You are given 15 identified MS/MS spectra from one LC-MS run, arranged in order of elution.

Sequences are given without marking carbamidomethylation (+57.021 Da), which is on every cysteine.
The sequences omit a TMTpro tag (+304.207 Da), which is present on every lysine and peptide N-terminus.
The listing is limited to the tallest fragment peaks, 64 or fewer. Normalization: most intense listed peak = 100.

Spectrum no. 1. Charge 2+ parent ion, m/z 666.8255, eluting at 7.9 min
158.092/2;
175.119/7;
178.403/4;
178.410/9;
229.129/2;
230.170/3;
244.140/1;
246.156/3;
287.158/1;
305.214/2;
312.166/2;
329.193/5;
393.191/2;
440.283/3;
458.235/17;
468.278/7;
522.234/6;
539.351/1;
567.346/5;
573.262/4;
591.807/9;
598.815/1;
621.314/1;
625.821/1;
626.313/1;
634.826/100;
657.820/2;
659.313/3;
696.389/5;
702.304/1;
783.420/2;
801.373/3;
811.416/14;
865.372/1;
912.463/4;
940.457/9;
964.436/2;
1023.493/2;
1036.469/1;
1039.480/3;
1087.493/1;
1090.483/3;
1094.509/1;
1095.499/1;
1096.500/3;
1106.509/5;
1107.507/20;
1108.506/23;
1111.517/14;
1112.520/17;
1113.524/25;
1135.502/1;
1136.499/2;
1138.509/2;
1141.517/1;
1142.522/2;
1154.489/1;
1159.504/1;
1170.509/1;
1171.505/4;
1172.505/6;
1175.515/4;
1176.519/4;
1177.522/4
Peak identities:
y1 +R: 175.119
y2 +A: 246.156
y3 +M(ox): 393.191
y4 +E: 522.234
y7 +VED: 865.372
b1 +Y: 468.278
b2 +V: 567.346
b3 +E: 696.389
b4 +D: 811.416
b5 +E: 940.457
b6 +M(ox): 1087.493
y1-17: 158.092
y2-17: 229.129
y3-64: 329.193
y4-64: 458.235
y5-64: 573.262
y6-64: 702.304
y7-64: 801.373
b6-64: 1023.493
a1: 440.283
a2: 539.351
a4: 783.420
a5: 912.463
precursor-64^2: 634.826
precursor-18^2: 657.820
cleaved tag: 305.214
Best match: YVEDEM(ox)AR
P(correct): 99%
Other candidates: -
Precursor mass error: +0.9 ppm
Residues whose order the peaks leave open: none

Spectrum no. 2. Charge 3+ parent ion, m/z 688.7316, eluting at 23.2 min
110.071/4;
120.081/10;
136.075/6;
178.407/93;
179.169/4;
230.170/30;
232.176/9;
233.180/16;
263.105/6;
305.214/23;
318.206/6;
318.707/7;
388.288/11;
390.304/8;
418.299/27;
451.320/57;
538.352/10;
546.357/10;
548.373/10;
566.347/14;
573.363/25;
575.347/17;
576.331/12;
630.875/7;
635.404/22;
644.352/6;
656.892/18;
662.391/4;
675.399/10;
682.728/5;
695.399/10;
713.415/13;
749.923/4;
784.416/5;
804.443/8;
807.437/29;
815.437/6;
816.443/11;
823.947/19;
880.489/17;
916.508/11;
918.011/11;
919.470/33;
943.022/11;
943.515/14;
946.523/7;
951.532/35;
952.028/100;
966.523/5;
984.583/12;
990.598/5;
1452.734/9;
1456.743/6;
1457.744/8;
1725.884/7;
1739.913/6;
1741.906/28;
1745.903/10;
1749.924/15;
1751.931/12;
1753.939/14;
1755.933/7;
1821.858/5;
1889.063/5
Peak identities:
y1 +K: 451.320
y2 +D: 566.347
y3 +F: 713.415
y4^2 +K: 573.363
y5^2 +D: 630.875
y6^2 +E: 695.399
y8^2 +QE: 823.947
b1 +L: 418.299
b2 +Q: 546.357
b3 +E: 675.399
b4 +E: 804.443
b5 +D: 919.470
b7^2 +KF: 749.923
b8^2 +D: 807.437
y8-17^2: 815.437
a1: 390.304
precursor-18^3: 682.728
Imm-F: 120.081
cleaved tag: 305.214
Best match: LQEEDKFDK
P(correct): 99%
Other candidates: -
Precursor mass error: +0.4 ppm
Residues whose order the peaks leave open: none

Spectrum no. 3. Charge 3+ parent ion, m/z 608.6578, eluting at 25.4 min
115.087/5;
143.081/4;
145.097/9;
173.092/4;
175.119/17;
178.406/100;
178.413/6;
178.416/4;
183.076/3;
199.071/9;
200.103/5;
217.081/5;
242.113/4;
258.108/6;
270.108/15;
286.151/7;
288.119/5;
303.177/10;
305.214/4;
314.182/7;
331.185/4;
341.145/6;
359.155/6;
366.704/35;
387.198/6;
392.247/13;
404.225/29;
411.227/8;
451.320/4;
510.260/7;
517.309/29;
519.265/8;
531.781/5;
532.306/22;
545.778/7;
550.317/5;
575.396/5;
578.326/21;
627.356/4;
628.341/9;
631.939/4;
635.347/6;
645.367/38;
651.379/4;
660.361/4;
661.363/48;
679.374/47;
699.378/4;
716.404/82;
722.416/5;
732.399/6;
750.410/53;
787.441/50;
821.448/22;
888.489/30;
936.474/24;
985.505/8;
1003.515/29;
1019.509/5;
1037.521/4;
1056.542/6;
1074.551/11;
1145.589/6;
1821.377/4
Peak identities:
y1 +R: 175.119
y2 +Q: 303.177
y3 +T: 404.225
y4 +I: 517.309
y5 +Q: 645.367
y6 +A: 716.404
y7 +A: 787.441
y8 +T: 888.489
y9 +D: 1003.515
y10 +A: 1074.551
y11 +A: 1145.589
b1 +S: 392.247
b2 +W: 578.326
b3 +T: 679.374
b4 +A: 750.410
b5 +A: 821.448
b6 +D: 936.474
b7 +T: 1037.521
y2-17: 286.151
y3-17: 387.198
y5-18: 627.356
y5-17: 628.341
y5-18^2: 314.182
y6-17: 699.378
y9-18: 985.505
y10-18: 1056.542
b3-18: 661.363
b4-18: 732.399
b7-18: 1019.509
a3: 651.379
a4: 722.416
int. AA-28: 115.087
int. AA: 143.081
int. TA-28: 145.097
int. TA: 173.092
int. DT-18: 199.071
int. AQ: 200.103
int. DT: 217.081
int. AAD: 258.108
int. ADT-18: 270.108
int. ADT: 288.119
int. TAAD: 359.155
cleaved tag: 305.214
Best match: SWTAADTAAQITQR
P(correct): 99%
Other candidates: -
Precursor mass error: +1.0 ppm
Residues whose order the peaks leave open: none

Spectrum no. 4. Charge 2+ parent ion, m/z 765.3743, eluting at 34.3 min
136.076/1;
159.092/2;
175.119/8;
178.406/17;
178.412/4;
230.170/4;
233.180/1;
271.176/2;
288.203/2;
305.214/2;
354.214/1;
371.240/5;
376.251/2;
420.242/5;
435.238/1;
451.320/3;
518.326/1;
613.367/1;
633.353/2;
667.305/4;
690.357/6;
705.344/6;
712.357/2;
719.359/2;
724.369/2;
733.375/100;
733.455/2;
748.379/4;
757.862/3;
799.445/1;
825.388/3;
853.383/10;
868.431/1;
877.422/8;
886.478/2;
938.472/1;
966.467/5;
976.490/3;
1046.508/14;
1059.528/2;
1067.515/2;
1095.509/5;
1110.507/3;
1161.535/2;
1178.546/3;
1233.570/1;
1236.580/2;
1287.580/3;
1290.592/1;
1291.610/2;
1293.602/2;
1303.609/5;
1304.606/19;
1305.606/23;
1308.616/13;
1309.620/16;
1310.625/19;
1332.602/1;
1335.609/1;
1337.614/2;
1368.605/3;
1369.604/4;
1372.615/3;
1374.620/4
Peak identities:
y1 +R: 175.119
y2 +I: 288.203
y3 +M(ox): 435.238
y8: 1110.507
b1 +D: 420.242
b3 +CS: 667.305
b4 +W: 853.383
b5 +I: 966.467
b6 +E: 1095.509
y2-17: 271.176
y3-64: 371.240
y5-64: 613.367
y6-64: 799.445
y7-64: 886.478
y8-64: 1046.508
b7-64: 1178.546
b8-18: 1337.614
a4: 825.388
a5: 938.472
a6: 1067.515
precursor-64^2: 733.375
Imm-W: 159.092
cleaved tag: 305.214
Best match: DCSWIEM(ox)IR
P(correct): 90%
Other candidates: -
Precursor mass error: +0.1 ppm
Residues whose order the peaks leave open: C2-S3

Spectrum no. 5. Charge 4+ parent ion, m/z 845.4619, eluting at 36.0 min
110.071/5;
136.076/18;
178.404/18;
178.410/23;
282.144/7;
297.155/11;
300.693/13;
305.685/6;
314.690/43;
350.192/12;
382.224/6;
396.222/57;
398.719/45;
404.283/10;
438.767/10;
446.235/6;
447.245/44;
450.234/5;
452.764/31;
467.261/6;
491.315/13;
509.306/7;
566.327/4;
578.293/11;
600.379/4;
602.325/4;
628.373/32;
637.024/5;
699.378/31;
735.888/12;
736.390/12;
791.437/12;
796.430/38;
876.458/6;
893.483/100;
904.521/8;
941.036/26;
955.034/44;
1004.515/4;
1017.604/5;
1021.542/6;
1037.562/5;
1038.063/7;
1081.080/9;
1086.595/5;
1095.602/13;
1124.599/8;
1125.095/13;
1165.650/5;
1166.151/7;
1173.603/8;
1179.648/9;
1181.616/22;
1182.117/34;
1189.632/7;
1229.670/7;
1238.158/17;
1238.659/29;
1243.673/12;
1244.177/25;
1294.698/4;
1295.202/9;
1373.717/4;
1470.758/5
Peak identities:
y4: 446.235
y6 +GV: 602.325
y7 +P: 699.378
y7^2: 350.192
y8 +P: 796.430
y8^2: 398.719
y9 +P: 893.483
y9^2: 447.245
y10 +Q: 1021.542
y12 +PA: 1189.632
y14 +PS: 1373.717
y15 +P: 1470.758
y15^2: 735.888
y21^2: 1037.562
y22^2 +S: 1081.080
y23^2 +S: 1124.599
y24^2 +N: 1181.616
y25^2 +I: 1238.158
y26^2 +I: 1294.698
b1 +V: 404.283
b2 +S: 491.315
b3 +H: 628.373
b3^2: 314.690
b4 +Y: 791.437
b4^2: 396.222
b5 +I: 904.521
b5^2: 452.764
b6 +I: 1017.604
b6^2: 509.306
b7^2 +N: 566.327
b15^2: 955.034
b15^3: 637.024
b18^2 +PPS: 1095.602
b20^2 +PA: 1179.648
b21^2 +Q: 1243.673
y9-17: 876.458
y10-17: 1004.515
b3-18^2: 305.685
b18-18^2: 1086.595
a3: 600.379
int. PPS: 282.144
int. PAQ: 297.155
int. PPSPA: 450.234
int. PPSPAQ: 578.293
Imm-H: 110.071
Imm-Y: 136.076
y15^2 iso1: 736.390
y21^2 iso1: 1038.063
y23^2 iso1: 1125.095
y24^2 iso1: 1182.117
y25^2 iso1: 1238.659
b21^2 iso1: 1244.177
y26^2 iso1: 1295.202
Best match: VSHYIINSSGPRPPVPPSPAQPPPGVSPSR
P(correct): 99%
Other candidates: -
Precursor mass error: +0.5 ppm
Residues whose order the peaks leave open: G10-V15, P17-S18, P19-A20, G25-V26, S27-R30

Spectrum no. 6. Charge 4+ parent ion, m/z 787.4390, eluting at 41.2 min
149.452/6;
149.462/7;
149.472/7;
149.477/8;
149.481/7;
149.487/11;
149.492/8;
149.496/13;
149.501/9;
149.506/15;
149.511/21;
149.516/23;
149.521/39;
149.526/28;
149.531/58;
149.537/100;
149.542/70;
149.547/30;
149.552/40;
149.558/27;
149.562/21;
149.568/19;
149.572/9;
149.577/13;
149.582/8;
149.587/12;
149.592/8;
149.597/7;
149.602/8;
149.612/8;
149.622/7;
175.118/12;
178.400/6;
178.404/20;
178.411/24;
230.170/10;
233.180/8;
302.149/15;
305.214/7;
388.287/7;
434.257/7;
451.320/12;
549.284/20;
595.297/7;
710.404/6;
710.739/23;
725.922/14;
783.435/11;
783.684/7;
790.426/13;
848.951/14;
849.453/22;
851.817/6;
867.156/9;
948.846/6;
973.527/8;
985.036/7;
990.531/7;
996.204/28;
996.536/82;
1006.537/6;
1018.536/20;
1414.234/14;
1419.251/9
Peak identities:
y1 +R: 175.118
y4 +WYA: 595.297
y12^2: 848.951
y13^3 +K: 710.404
b1 +E: 434.257
b2 +D: 549.284
b4 +LQ: 790.426
b6 +LD: 1018.536
b7^2 +K: 725.922
cleaved tag: 305.214
y12^2 iso1: 849.453
Best match: EDLQLDKPASGVKEEWYAR
P(correct): 90%
Other candidates: -
Precursor mass error: +1.3 ppm
Residues whose order the peaks leave open: L3-Q4, L5-D6, P8-E15, W16-A18

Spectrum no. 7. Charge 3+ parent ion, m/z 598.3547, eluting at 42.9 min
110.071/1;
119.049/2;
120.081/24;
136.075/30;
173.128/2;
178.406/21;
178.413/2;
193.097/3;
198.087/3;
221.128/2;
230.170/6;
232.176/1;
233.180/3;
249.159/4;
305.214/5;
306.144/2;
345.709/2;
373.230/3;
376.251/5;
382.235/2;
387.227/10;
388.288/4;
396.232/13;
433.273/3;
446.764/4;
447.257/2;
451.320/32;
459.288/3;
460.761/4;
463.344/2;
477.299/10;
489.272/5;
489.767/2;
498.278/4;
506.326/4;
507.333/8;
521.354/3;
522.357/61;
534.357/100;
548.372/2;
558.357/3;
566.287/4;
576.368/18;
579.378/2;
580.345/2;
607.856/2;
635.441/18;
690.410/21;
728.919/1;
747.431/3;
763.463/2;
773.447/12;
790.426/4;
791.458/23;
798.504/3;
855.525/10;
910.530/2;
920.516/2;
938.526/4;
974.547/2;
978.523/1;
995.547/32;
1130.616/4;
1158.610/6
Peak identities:
y1 +K: 451.320
y2 +A: 522.357
y3 +I: 635.441
y4 +Y: 798.504
y5 +G: 855.525
b1 +A: 376.251
b2 +T: 477.299
b3 +V: 576.368
b4 +N: 690.410
b5 +T: 791.458
b6 +F: 938.526
b7 +G: 995.547
b8 +Y: 1158.610
b2-18: 459.288
b3-18: 558.357
b5-18: 773.447
b6-18: 920.516
b7-17: 978.523
a3: 548.372
a5: 763.463
a6: 910.530
a8: 1130.616
int. TFG: 306.144
Imm-F: 120.081
Imm-Y: 136.075
cleaved tag: 305.214
Best match: ATVNTFGYIAK
P(correct): 99%
Other candidates: -
Precursor mass error: +2.4 ppm
Residues whose order the peaks leave open: none

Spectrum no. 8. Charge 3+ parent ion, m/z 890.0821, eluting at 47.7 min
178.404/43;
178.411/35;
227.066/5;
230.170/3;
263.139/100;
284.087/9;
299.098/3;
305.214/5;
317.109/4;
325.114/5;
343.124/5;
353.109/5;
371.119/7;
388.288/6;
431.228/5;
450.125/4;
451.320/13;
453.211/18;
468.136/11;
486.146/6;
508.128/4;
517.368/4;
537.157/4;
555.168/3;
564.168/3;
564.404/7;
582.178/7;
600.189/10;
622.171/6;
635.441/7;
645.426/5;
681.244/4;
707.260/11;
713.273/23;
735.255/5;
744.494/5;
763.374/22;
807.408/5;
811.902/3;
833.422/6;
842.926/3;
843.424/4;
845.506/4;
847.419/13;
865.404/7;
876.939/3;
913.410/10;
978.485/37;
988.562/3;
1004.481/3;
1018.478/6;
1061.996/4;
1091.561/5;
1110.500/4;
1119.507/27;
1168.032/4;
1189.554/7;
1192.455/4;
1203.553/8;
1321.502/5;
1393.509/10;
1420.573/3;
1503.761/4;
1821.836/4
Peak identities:
y9: 1192.455
y10 +E: 1321.502
y11 +V: 1420.573
b2 +VI: 517.368
b3 +Q: 645.426
b4 +V: 744.494
b6 +DE: 988.562
cleaved tag: 305.214
Best match: VIQVDEM(ox)IVEEEEEEENER
P(correct): 90%
Other candidates: -
Precursor mass error: -5.6 ppm
Residues whose order the peaks leave open: V1-I2, D5-E6, M7-I8, E11-R19

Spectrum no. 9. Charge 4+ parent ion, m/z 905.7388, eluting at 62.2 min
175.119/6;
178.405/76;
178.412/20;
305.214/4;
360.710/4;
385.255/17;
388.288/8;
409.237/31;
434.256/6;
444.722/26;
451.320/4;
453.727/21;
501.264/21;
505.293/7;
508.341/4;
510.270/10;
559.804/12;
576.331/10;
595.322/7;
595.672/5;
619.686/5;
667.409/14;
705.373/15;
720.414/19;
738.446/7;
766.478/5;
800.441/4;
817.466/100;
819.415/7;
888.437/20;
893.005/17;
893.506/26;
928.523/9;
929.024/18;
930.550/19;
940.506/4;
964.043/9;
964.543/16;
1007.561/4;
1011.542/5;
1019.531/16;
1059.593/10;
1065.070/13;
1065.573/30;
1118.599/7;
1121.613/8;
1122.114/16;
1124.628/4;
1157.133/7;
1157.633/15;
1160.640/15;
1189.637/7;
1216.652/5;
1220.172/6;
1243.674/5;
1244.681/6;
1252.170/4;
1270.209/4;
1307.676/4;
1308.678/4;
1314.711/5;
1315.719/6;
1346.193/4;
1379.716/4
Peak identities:
y1 +R: 175.119
y3 +PI: 385.255
y6 +PTH: 720.414
y6^2: 360.710
y7 +P: 817.466
y7^2: 409.237
y8 +L: 930.550
y9 +E: 1059.593
y10 +T: 1160.640
y11 +M(ox): 1307.676
b1 +E: 434.256
b2 +A: 505.293
b3 +A: 576.331
b4 +E: 705.373
b5 +N: 819.415
b7 +SL: 1019.531
b8 +V: 1118.599
b9 +A: 1189.637
b11^2 +YK: 893.005
b12^2 +A: 928.523
b13^2 +A: 964.043
b14^2 +S: 1007.561
b15^2 +D: 1065.070
b16^2 +I: 1121.613
b17^2 +A: 1157.133
y7-17: 800.441
y11-64: 1243.674
y12-64: 1314.711
b6-18: 888.437
int. AYK: 667.409
int. AYKA: 738.446
int. VAYK: 766.478
cleaved tag: 305.214
b11^2 iso1: 893.506
b12^2 iso1: 929.024
b13^2 iso1: 964.543
b15^2 iso1: 1065.573
b16^2 iso1: 1122.114
b17^2 iso1: 1157.633
y11-64 iso1: 1244.681
y11 iso1: 1308.678
y12-64 iso1: 1315.719
Best match: EAAENSLVAYKAASDIAM(ox)TELPPTHPIR
P(correct): 99%
Other candidates: -
Precursor mass error: +1.3 ppm
Residues whose order the peaks leave open: S6-L7, Y10-K11, P23-H25, P26-I27

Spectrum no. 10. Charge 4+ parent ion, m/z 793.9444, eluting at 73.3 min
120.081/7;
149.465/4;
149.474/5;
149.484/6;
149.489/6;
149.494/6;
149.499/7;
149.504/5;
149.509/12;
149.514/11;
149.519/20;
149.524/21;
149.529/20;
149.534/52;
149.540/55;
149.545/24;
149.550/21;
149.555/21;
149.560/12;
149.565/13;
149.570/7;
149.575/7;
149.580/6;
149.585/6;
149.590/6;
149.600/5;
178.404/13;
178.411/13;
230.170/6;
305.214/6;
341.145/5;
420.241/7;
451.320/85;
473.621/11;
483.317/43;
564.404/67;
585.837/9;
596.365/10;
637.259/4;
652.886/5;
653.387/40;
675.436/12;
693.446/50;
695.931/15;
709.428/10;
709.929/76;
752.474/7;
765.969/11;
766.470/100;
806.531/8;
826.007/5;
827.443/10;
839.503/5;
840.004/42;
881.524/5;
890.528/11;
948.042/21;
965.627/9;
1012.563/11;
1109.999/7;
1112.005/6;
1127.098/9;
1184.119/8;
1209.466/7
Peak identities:
y1 +K: 451.320
y2 +I: 564.404
y3 +E: 693.446
y4 +L: 806.531
b1 +D: 420.241
b3 +LK: 965.627
b3^2: 483.317
b5^2 +PE: 596.365
b6^2 +N: 653.387
b7^2 +L: 709.929
b8^2 +L: 766.470
b9^2 +F: 840.004
b10^2 +T: 890.528
b11^2 +D: 948.042
b12^2 +E: 1012.563
b14^2 +ND: 1127.098
b15^2 +N: 1184.119
y3-18: 675.436
b10-18^2: 881.524
int. PEN: 341.145
Imm-F: 120.081
cleaved tag: 305.214
Best match: DLKPENLLFTDENDNLEIK
P(correct): 99%
Other candidates: -
Precursor mass error: -0.0 ppm
Residues whose order the peaks leave open: L2-K3, P4-E5, N13-D14

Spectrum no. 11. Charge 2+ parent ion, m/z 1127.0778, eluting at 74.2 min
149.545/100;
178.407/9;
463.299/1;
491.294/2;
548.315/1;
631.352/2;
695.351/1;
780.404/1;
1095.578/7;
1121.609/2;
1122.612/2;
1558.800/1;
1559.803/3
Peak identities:
y9: 1121.609
y13: 1558.800
b1 +W: 491.294
b2 +G: 548.315
b3 +M(ox): 695.351
b3-64: 631.352
a1: 463.299
y9 iso1: 1122.612
Best match: WGM(ox)PPQDAFTTQWLVR
P(correct): 90%
Other candidates: -
Precursor mass error: +1.7 ppm
Residues whose order the peaks leave open: P4-D7, A8-R16

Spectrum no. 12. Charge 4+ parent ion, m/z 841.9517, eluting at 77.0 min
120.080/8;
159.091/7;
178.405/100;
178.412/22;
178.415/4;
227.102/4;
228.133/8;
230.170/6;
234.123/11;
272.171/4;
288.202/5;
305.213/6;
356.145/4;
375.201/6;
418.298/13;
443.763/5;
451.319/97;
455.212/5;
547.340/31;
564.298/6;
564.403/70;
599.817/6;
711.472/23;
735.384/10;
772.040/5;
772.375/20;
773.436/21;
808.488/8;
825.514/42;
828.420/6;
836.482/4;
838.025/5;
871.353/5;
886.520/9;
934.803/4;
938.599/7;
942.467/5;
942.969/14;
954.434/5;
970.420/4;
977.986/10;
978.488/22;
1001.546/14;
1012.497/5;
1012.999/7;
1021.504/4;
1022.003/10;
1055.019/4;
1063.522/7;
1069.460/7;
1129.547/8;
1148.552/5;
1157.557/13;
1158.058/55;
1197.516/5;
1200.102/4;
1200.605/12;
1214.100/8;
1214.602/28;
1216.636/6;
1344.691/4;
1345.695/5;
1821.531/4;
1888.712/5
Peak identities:
y1 +K: 451.319
y2 +I: 564.403
y3 +F: 711.472
y4 +N: 825.514
y5 +I: 938.599
b1 +I: 418.298
b2 +E: 547.340
b4 +PE: 773.436
b5 +L: 886.520
b6 +D: 1001.546
b9 +GSA: 1216.636
b10 +Q: 1344.691
b15^2: 942.467
b16^2 +A: 977.986
b17^2 +S: 1021.504
b20^2 +TNG: 1157.557
b21^2 +L: 1214.100
y4-17: 808.488
b17-18^2: 1012.497
b18-17^2: 1063.522
b20-18^2: 1148.552
int. EP: 227.102
int. QV: 228.133
int. EPE: 356.145
int. INF: 375.201
int. PELD: 455.212
Imm-F: 120.080
cleaved tag: 305.213
b16^2 iso1: 978.488
b17-18^2 iso1: 1012.999
b17^2 iso1: 1022.003
b10 iso1: 1345.695
Best match: IEPELDGSAQVTSHDASTNGLINFIK
P(correct): 99%
Other candidates: -
Precursor mass error: -0.9 ppm
Residues whose order the peaks leave open: P3-E4, G7-A9, V11-D15, T18-G20

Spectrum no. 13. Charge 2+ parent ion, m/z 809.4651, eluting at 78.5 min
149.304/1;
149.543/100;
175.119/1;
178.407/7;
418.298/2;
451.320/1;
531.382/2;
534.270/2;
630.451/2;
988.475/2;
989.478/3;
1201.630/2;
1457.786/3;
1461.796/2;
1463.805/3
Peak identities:
y1 +R: 175.119
y4 +EVM: 534.270
y8: 988.475
b1 +L: 418.298
b2 +L: 531.382
b3 +V: 630.451
Best match: LLVPEIDEVMR
P(correct): 90%
Other candidates: -
Precursor mass error: +1.5 ppm
Residues whose order the peaks leave open: P4-D7, E8-M10

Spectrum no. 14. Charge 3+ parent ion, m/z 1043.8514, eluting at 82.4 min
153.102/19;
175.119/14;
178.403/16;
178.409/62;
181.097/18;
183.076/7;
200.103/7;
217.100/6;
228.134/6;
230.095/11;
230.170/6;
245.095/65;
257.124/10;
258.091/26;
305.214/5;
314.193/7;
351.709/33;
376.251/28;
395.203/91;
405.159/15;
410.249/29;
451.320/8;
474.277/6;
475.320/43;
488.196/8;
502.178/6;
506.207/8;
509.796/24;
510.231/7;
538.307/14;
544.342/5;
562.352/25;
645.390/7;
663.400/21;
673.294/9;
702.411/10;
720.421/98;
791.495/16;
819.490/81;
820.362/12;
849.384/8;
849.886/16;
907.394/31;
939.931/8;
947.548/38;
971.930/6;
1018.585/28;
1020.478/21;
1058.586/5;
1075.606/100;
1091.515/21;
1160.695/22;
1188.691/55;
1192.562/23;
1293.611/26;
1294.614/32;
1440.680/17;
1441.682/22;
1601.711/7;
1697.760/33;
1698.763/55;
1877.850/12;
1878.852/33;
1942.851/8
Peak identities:
y1 +R: 175.119
y3 +GY: 395.203
y4 +D: 510.231
y5 +Y: 673.294
y6 +F: 820.362
y7 +S: 907.394
y8 +L: 1020.478
y9 +A: 1091.515
y10 +T: 1192.562
y11 +T: 1293.611
y12 +F: 1440.680
y14 +PC: 1697.760
y14^2: 849.384
b1 +A: 376.251
b2 +V: 475.320
b3 +S: 562.352
b4 +T: 663.400
b5 +G: 720.421
b6 +V: 819.490
b7 +Q: 947.548
b8 +A: 1018.585
b9 +G: 1075.606
b10 +I: 1188.691
y16-64: 1877.850
b3-18: 544.342
b4-18: 645.390
b5-18: 702.411
b9-17: 1058.586
a6: 791.495
a10: 1160.695
int. QA: 200.103
int. PM(ox)-28: 217.100
int. VQ: 228.134
int. PC-28: 230.095
int. PM(ox): 245.095
int. QAG: 257.124
int. PC: 258.091
int. PCF: 405.159
int. PM(ox)PC: 502.178
int. PCFT: 506.207
cleaved tag: 305.214
y14^2 iso1: 849.886
y11 iso1: 1294.614
y12 iso1: 1441.682
y14 iso1: 1698.763
Best match: AVSTGVQAGIPM(ox)PCFTTALSFYDGYR
P(correct): 99%
Other candidates: -
Precursor mass error: +1.7 ppm
Residues whose order the peaks leave open: P11-M12, P13-C14, G24-Y25

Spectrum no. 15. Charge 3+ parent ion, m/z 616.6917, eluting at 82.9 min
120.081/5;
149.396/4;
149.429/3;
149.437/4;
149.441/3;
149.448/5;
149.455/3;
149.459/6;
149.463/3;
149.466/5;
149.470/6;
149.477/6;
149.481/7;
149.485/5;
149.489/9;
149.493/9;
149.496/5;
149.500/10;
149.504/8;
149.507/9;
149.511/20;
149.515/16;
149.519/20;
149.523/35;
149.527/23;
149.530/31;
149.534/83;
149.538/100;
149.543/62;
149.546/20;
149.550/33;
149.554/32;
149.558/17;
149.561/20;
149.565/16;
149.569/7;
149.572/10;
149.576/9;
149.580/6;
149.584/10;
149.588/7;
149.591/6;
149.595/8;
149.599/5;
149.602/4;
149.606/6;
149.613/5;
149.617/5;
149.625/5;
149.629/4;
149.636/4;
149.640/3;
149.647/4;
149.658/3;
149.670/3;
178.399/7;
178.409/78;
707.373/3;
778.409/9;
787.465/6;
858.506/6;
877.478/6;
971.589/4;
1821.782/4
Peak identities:
y7: 787.465
y8 +A: 858.506
y9 +L: 971.589
b3 +EIC: 707.373
b4 +A: 778.409
b5 +V: 877.478
Best match: EICAVLAAVTEVIR
P(correct): 90%
Other candidates: -
Precursor mass error: +1.2 ppm
Residues whose order the peaks leave open: E1-C3, A8-R14

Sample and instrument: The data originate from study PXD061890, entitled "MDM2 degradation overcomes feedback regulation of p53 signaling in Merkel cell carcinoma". Organism of origin: Homo sapiens. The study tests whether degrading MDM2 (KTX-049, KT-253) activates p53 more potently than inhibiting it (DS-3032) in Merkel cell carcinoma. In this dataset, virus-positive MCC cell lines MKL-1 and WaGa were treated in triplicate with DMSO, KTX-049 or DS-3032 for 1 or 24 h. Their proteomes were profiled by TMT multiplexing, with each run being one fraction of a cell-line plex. The digest was prepared with trypsin. Mass spectrometer Orbitrap Fusion Lumos, fragmentation HCD.